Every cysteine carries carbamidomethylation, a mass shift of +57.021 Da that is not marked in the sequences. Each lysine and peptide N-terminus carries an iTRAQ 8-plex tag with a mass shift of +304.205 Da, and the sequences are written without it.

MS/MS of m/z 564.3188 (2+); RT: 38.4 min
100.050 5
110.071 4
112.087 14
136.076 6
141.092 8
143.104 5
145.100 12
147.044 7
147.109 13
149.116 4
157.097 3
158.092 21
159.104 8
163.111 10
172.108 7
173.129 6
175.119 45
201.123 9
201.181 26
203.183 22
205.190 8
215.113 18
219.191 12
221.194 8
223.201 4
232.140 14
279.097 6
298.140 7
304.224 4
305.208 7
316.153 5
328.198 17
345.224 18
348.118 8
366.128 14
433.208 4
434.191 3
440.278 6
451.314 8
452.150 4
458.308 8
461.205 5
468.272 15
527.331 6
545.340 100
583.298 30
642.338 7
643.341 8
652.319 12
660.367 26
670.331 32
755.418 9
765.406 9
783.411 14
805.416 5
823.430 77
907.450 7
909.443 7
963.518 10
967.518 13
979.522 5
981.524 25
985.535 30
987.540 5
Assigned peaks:
| m/z | ion |
|---|---|
| 175.119 | y1 |
| 232.140 | y2 |
| 345.224 | y3 |
| 458.308 | y4 |
| 545.340 | y5 |
| 660.367 | y6 |
| 468.272 | b1 |
| 583.298 | b2 |
| 670.331 | b3 |
| 783.411 | b4 |
| 158.092 | y1-NH3 |
| 215.113 | y2-NH3 |
| 328.198 | y3-NH3 |
| 527.331 | y5-H2O |
| 643.341 | y6-NH3 |
| 652.319 | b3-H2O |
| 765.406 | b4-H2O |
| 440.278 | a1 |
| 642.338 | a3 |
| 755.418 | a4 |
| 173.129 | internal-SL-CO |
| 201.123 | internal-SL |
| 298.140 | internal-DSL-H2O |
| 316.153 | internal-DSL |
| 112.087 | imm. R-NH3 |
| 136.076 | imm. Y |
Top hit: YDSLLGR, 99%
Chemical formula: C43[13C]7H82N13[15N]O15
Mass error: -5.2 ppm
Matched intensity: 53%
Bonds covered: 6 of 6
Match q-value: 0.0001

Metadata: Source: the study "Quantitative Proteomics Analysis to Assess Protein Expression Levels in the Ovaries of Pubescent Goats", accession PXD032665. Sample source (organism): Capra hircus. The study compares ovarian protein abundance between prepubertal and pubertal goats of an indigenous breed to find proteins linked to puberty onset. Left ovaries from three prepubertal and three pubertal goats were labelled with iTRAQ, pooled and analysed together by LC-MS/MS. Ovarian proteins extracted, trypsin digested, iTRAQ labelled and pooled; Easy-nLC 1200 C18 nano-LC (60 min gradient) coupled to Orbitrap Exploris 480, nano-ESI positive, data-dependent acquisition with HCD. Digestion of the proteins employed trypsin.